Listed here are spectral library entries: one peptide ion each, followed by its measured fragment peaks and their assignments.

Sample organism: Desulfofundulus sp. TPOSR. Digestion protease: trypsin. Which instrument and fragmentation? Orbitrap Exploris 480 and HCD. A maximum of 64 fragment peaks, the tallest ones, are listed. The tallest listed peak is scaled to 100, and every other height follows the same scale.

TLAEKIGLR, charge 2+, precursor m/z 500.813
101.072 4
129.103 100
130.087 6
136.076 3
147.113 12
175.120 8 y1
183.149 6
185.165 23
187.145 31 a2
199.181 3
206.668 3
213.162 4
215.140 13 b2
228.171 4
242.151 6
242.187 15
255.196 3
256.167 11
260.198 10
272.173 3
275.209 5
286.176 3 b3
288.204 4 y2
341.256 13
345.226 5 y3
393.747 14 y7 2+
440.326 7
450.289 7 y8 2+
458.310 8 y4
484.801 4
485.295 5
487.363 5
491.802 3 prec-H2O 2+
494.237 7
494.570 6
494.905 3
495.102 3
549.319 3
549.821 4
558.326 5
570.289 4
586.407 9 y5
596.354 11
599.842 3
600.343 3
602.387 4
608.851 9
611.257 3
636.797 3
667.798 8
691.882 3
692.322 8
708.883 7
715.449 11 y6
730.490 5
731.848 6
732.339 8
740.854 65
758.418 3
759.419 13
781.380 3
786.486 38 y7
790.390 17
858.555 4
Match probability: 0.99

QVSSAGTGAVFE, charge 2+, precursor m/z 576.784
102.056 5 imm(E)
104.054 6
110.072 5
120.081 91 imm(F)
129.103 45
130.087 3
136.077 6
147.114 6
148.061 23 y1
155.083 3
159.092 3
173.130 4
175.120 8
188.075 3
197.130 4
200.141 6 a2
201.089 5
201.125 3
204.136 5
213.161 3
215.140 5
219.150 7
228.136 6 b2
233.096 6
240.136 4
247.146 6
261.092 6
272.174 4
277.120 3 y2-H2O
295.131 52 y2
329.184 6 TGAV internal
335.664 5
344.668 5
365.221 6
390.136 5
424.256 11
427.198 4
442.268 24
522.315 4
527.272 3
595.295 3
613.294 3 b7-H2O
614.405 3
631.311 6 b7
649.345 10
653.296 4
670.322 5 b8-H2O
688.329 7 b8
711.454 100
723.354 4
724.338 6
741.356 17 b9-H2O
759.368 17 b9
760.362 4
762.435 6
822.411 3
824.538 18
836.456 3
840.429 5 b10-H2O
858.437 6 b10
891.464 9
952.453 4
952.680 3
1020.519 3
Match probability: 0.99